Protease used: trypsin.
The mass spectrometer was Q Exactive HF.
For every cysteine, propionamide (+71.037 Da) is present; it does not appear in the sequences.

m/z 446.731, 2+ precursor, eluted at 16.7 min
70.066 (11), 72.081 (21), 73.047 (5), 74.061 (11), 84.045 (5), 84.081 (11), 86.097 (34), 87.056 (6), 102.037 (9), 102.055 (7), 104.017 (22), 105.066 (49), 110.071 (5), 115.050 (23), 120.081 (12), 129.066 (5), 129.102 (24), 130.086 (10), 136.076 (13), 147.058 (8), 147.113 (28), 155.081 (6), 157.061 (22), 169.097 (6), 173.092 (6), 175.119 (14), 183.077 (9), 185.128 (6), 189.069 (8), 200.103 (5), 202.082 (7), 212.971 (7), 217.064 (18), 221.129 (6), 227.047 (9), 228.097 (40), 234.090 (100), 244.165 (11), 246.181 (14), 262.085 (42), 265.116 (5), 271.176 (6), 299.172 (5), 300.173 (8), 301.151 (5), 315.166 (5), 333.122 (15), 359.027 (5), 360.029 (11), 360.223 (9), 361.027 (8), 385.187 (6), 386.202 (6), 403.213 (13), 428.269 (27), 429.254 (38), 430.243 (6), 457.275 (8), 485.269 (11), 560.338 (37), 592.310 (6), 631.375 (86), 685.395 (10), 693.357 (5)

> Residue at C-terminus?
Lysine [K].

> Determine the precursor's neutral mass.
891.447 Da, where the mass equals 2 times (m/z − 1.00728).

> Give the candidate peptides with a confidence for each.
SCALSNVK (prob. 0.99)

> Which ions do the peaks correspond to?
ion	m/z
immonium V	72.081
immonium K-17	84.081
immonium L/I	86.097
immonium N	87.056
y(1)-18	129.102
y(1)-17	130.086
y(1)	147.113
internal AL	185.128
internal SN	202.082
a(2)	234.090
y(2)	246.181
b(2)	262.085
internal SNV	301.151
internal LSN	315.166
b(3)	333.122
y(3)	360.223
internal ALSN	386.202
y(7)(2+)	403.213
y(5)	560.338
y(6)	631.375

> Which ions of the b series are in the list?
b2 and b3.

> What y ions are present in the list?
y1, y2, y3, y5, y6 and y7.

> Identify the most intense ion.
The signal at m/z 234.090 corresponds to a(2), namely the first 2 residues (SC), charge 1+, minus CO.